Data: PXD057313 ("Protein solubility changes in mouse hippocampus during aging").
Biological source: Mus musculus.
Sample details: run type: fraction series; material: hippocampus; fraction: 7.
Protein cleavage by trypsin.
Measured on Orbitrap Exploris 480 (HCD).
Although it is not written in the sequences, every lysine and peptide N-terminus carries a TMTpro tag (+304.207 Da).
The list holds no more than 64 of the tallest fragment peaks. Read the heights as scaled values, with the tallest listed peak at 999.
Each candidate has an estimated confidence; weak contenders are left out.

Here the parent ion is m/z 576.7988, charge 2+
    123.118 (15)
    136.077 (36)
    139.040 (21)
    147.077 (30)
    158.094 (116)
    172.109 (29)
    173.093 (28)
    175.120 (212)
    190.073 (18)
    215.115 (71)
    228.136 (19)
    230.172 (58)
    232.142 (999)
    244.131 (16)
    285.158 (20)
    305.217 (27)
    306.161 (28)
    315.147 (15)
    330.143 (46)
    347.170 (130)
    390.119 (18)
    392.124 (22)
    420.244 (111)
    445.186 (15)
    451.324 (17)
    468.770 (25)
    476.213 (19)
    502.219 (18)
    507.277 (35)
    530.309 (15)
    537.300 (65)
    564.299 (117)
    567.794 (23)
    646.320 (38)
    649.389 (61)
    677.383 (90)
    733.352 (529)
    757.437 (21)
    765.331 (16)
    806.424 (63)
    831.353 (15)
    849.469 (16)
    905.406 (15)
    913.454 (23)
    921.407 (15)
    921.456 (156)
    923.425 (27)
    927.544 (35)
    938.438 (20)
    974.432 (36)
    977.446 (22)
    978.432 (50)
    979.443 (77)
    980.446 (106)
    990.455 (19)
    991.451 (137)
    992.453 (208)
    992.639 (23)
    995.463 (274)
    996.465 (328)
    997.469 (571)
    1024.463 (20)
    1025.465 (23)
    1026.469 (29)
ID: DSGLEDGR, probability 99%
PTMs: only the fixed ones
Molecular formula: C40[13C]7H78N12[15N]2O19
Precursor mass error: +7.6 ppm
Intensity explained: 52%
Bond coverage: 7 of 7
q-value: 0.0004
Protein: Sodium-driven chloride bicarbonate exchanger (Slc4a10, Q5DTL9)
Taxon: Mus musculus
Observed mass: 1151.583 Da
Order not shown by the fragments: none
Interpreted peaks:
y1-NH3+	158.09
y1+	175.12
y2-NH3+	215.12
y2+	232.14
intact tag	305.22
y6-NH3++	315.15
y3-NH3+	330.14
y3+	347.17
b1+	420.24
y4+	476.21
b2+	507.28
b3+	564.30
p-H2O++	567.79
y6+	646.32
a4+	649.39
b4+	677.38
y7+	733.35
b5+	806.42
b6+	921.46